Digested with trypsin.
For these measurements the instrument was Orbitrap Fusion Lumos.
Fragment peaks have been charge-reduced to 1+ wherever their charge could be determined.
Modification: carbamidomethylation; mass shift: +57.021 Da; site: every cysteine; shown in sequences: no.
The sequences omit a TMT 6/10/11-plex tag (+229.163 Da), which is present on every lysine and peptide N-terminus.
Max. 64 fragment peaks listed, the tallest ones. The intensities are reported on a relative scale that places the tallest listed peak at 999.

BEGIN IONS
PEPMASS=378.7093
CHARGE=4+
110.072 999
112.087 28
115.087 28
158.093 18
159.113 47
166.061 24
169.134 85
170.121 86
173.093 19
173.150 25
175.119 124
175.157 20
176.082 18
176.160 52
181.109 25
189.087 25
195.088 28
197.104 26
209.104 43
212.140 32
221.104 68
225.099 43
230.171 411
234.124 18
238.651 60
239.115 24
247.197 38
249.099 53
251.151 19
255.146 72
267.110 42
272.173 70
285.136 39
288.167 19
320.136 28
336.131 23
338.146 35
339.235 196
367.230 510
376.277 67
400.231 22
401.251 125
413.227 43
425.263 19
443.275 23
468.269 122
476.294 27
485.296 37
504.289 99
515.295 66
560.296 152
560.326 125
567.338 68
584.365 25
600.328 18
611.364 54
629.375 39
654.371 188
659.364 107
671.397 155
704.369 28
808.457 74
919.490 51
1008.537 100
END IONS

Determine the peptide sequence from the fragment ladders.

Charge 4+ and m/z 378.7093 put the neutral mass of the precursor at 1510.808 Da.

y ions in order from the C-terminus, measured from water plus a proton (19.018):
y1 175.119: +156.101 = R
y2 272.173: +97.054 = P
y4 485.296: +213.123 = a mass that would fit G + R, or N + V
y5 584.365: +99.069 = V
y6 671.397: +87.032 = S
y7 808.457: +137.060 = H
y9 1008.537: +200.080 = a mass that would fit A + E
Remainder from the last y ion to MH+: 503.28 = possibly H + H, after taking off the terminal +229.16

b ions, from the N-terminus, starting at a proton (1.007):
b1 367.230: +366.223 = H with the terminal +229.16
b2 504.289: +137.059 = H
b4 704.369: +200.080 = a mass that would fit A + E

What the steps support is HH[200.080 Da]HSV[213.123 Da]PR; they leave the rest open.

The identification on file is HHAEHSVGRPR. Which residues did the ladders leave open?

Gap 200.080 -> AE (200.080)
Gap 213.123 -> GR (213.123)
Peptide mass: 1510.807 Da (calculated).

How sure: near certain
Annotated peaks:
110.07: imm(H)
112.09: imm(R-NH3)
158.09: y1-NH3
175.12: y1
181.11: int(HA-CO)
197.10: int(HS-CO)
209.10: int(HA)
225.10: int(HS)
230.17: whole tag
239.12: int(EH-CO)
249.10: int(EH-H2O)
255.15: y2-NH3
267.11: int(EH)
272.17: y2
288.17: b3 2+
320.14: int(HAE-H2O)
338.15: int(HAE)
339.24: a1
367.23: b1
400.23: int(SVGR)
468.27: y4-NH3
476.29: a2
485.30: y4
504.29: b2
567.34: y5-NH3
584.37: y5
654.37: y6-NH3
671.40: y6
704.37: b4
808.46: y7
919.49: y8-H2O
1008.54: y9